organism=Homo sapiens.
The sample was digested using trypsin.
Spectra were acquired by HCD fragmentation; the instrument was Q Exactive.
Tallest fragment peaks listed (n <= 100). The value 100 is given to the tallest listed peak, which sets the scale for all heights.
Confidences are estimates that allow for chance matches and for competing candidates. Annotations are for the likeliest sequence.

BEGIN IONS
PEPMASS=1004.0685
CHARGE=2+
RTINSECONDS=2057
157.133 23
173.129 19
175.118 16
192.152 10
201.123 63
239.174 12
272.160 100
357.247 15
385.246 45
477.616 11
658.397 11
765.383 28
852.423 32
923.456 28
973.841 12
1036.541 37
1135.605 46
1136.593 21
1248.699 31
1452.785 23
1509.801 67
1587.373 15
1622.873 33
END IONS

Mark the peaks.
272.160: b3, 1509.801: y15, 201.123: b2, 1135.605: y11, 385.246: b4, 1036.541: y10, 1622.873: y16, 852.423: y8, 1248.699: y12, 923.456: y9, 765.383: y7, 1452.785: y14, 173.129: a2, 175.118: y1, 357.247: a4

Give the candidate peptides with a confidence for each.
TVAIIGGFLVLASGAGELYR (0.99)